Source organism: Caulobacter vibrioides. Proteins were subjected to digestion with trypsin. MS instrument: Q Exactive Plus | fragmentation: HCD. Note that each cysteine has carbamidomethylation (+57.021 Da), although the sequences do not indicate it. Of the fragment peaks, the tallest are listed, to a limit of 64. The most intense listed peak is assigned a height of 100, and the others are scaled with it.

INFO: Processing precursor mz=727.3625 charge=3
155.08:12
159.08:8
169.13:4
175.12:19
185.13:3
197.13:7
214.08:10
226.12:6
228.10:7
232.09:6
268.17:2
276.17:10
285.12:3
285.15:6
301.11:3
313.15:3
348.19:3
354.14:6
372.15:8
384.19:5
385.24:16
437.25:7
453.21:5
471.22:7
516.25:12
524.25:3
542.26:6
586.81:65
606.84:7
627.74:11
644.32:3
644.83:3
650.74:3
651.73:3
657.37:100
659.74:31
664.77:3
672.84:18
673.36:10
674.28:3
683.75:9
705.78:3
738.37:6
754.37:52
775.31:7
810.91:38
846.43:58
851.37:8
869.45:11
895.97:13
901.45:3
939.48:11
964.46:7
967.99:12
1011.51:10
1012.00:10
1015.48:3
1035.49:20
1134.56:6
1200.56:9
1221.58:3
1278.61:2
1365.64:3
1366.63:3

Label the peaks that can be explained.
155.08: int(PG), 159.08: b2, 175.12: y1, 185.13: int(AI), 214.08: int(SSG-H2O), 226.12: int(PGA), 228.10: b3-H2O, 232.09: int(SSG), 285.12: b4-H2O, 348.19: int(AIY), 372.15: b5-H2O, 471.22: b6-H2O, 516.25: int(DFRP), 542.26: b7-H2O, 586.81: y11^2, 644.32: y12^2, 644.83: y12^2+i, 657.37: y7, 672.84: y13^2, 673.36: b8, 754.37: y14^2, 810.91: y15^2, 846.43: y16^2, 869.45: y9, 895.97: y17^2, 939.48: y18^2, 967.99: y19^2, 1011.51: y20^2

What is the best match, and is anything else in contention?
ASSGSVAIYGDFRPDPGAVASR - 99%